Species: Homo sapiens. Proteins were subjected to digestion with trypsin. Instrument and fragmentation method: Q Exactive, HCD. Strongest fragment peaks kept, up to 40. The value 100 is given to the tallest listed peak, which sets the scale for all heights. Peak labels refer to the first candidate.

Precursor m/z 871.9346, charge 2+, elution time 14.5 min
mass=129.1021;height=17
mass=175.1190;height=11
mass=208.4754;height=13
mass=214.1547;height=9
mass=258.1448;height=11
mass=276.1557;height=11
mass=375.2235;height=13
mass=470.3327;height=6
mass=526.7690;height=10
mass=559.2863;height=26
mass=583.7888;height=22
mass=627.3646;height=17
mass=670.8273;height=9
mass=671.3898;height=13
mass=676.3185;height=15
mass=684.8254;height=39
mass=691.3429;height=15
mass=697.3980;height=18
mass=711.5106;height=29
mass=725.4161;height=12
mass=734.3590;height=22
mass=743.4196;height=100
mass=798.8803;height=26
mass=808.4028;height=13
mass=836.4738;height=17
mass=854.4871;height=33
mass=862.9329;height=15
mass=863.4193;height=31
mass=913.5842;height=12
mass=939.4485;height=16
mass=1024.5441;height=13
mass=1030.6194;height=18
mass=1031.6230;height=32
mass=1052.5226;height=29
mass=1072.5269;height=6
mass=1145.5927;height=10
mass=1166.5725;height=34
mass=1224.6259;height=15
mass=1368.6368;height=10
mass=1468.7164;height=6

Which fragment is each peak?
276.16 y2 +EK | 375.22 y3 +V | 691.34 y5 +NW[Oxidation] | 1072.53 y8 +HMI | 808.40 b6 | 939.45 b7 +M | 1052.52 b8 +I | 526.77 b8++ | 1166.57 b9 +N | 583.79 b9++ | 1368.64 b10 +W[Oxidation] | 684.83 b10++ | 734.36 b11++ +V | 798.88 b12++ +E | 129.10 y1-H2O | 258.14 y2-H2O | 559.29 y4-H2O | 676.32 b10-NH3++ | 862.93 p-H2O++ | 863.42 p-NH3++

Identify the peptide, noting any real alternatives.
RKEQEHMINW[Oxidation]VEK
Certainty: fairly confident

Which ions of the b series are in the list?
b6, b7, b8, b9, b10, b11 and b12.

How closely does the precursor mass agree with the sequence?
From the calculated m/z, 871.9358, an error of -1.3 ppm follows.